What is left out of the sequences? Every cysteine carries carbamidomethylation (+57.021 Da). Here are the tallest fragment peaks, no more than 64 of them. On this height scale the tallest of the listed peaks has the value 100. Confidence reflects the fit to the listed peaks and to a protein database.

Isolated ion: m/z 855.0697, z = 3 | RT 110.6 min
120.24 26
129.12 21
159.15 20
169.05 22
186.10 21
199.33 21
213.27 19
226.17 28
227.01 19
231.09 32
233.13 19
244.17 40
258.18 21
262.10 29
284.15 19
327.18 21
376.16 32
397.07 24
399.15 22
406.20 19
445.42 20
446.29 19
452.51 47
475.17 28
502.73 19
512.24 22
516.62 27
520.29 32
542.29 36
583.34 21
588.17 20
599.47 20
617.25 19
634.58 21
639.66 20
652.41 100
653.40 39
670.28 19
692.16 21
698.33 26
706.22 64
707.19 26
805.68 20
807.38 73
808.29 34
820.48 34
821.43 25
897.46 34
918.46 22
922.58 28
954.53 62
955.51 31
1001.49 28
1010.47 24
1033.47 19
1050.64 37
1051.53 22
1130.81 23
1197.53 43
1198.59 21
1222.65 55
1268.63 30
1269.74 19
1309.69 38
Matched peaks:
129.12	y1-H2O+
327.18	b6-H3PO4++
376.16	b6++
406.20	y4+
512.24	b4+
520.29	y5+
542.29	y10++
583.34	b5+
599.47	y11++ or b11-H3PO4++
652.41	b6-H3PO4+
653.40	b6-H3PO4+ 13C
692.16	b13-H3PO4++
706.22	y7+
707.19	y7+ 13C
805.68	b14++
807.38	y8+
808.29	y8+ 13C
820.48	b8-H3PO4+
918.46	b8+
954.53	y9+
955.51	y9+ 13C
1001.49	b9-H2O+
1050.64	b10-H3PO4+
1051.53	b10-H3PO4+ 13C
1197.53	y11+
1198.59	y11+ 13C
1268.63	y12+ or b12-H3PO4+
Peptide candidates:
#1 LIREAS(ph)PATEFANEFTGENSTAK (confidence 0.90)
#2 LIREASPAT(ph)EFANEFTGENSTAK (confidence 0.10)
Too few site-determining ions to place the modification firmly.
Error: +9.1 ppm
Bond coverage: 11 of 22
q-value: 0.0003
Source protein: Choline-phosphate cytidylyltransferase (PCT1, P13259)
Residues the ladder does not order: L1-E4, P7-A8, T9-A12, G17-E18, S20-K23

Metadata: The biological material was derived from Saccharomyces cerevisiae. Digestion protease: trypsin. These spectra were measured on Orbitrap Fusion Lumos. The fragment scans are low resolution (about ±0.5 m/z).